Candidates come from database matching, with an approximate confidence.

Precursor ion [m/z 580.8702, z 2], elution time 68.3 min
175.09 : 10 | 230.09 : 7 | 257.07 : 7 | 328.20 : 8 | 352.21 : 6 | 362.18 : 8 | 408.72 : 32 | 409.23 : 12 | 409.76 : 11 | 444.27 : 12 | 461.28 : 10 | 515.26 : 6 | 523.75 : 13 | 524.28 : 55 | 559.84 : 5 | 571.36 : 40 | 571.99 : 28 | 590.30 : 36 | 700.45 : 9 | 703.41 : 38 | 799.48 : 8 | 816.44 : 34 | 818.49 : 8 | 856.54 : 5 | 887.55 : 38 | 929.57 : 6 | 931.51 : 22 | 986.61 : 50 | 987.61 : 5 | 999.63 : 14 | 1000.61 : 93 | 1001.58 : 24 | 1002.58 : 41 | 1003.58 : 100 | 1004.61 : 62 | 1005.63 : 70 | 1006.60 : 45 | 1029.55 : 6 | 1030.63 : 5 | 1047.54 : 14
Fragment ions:
* 175.09 = y1
* 230.09 = y4++
* 257.07 = y2-NH3
* 328.20 = y3-NH3
* 362.18 = b1
* 444.27 = b2-NH3
* 461.28 = b2
* 571.36 = y5
* 571.99 = precursor-H2O++
* 590.30 = b3
* 700.45 = y6
* 703.41 = b4
* 799.48 = y7
* 816.44 = b5
* 887.55 = b6
* 986.61 = b7
* 987.61 = b7 isotope
What it could be:
1. [TMTpro]-GVEIIAVR 0.99
Modifications: a TMTpro tag on the N-terminus | Elemental formula: C46[13C]7H94N12[15N]2O14 | Intensity explained: 35% | Backbone bonds with an ion: 7 of 7 | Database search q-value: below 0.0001 | From protein: 2,3,4,5-tetrahydropyridine-2,6-dicarboxylate N-succinyltransferase (dapD, A0A291Q5Z2) | Measured neutral mass: 1159.726 Da

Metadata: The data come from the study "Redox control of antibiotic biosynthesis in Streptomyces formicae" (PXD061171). Sample species: Streptomyces formicae. Experimental condition: material: whole-cell biomass; medium: SFM agar; time: 5 days growth. The sample was digested using trypsin. The instrument in this experiment was Orbitrap Eclipse; ions were fragmented by CID. Fragment m/z values are accurate only to about 0.5.